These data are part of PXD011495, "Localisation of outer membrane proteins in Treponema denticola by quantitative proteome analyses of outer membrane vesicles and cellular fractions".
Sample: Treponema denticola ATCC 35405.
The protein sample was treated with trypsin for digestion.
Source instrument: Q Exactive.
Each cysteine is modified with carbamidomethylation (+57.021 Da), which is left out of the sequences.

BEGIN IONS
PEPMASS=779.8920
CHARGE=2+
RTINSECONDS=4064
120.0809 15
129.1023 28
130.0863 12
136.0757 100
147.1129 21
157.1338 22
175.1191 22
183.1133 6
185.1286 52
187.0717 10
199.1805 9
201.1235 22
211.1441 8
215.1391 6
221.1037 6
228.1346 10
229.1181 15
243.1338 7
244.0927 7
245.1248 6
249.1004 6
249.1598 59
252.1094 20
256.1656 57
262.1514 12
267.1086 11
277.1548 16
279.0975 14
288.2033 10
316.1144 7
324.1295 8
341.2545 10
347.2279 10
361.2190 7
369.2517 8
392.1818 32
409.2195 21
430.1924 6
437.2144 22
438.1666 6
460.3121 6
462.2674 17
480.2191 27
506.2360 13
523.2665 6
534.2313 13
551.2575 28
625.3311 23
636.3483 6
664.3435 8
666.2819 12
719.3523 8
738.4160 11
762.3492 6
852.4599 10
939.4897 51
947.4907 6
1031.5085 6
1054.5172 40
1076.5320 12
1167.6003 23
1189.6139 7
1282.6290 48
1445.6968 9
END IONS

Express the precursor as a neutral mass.
1557.769 Da, i.e. (m/z − 1.00728) × 2.

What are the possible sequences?
IYDLDSNLYTVSR - 99%

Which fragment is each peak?
m/z 136.0757: imm(Y)
m/z 175.1191: y1
m/z 183.1133: internal TV-H2O
m/z 201.1235: internal TV
m/z 228.1346: internal NL
m/z 229.1181: internal DL
m/z 245.1248: y2-NH3
m/z 249.1598: a2
m/z 262.1514: y2
m/z 277.1548: b2
m/z 279.0975: internal YD
m/z 361.2190: y3
m/z 392.1818: b3
m/z 430.1924: internal LDSN
m/z 462.2674: y4
m/z 625.3311: y5
m/z 738.4160: y6
m/z 852.4599: y7
m/z 939.4897: y8
m/z 1054.5172: y9
m/z 1167.6003: y10
m/z 1282.6290: y11
m/z 1445.6968: y12

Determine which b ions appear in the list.
b2 and b3.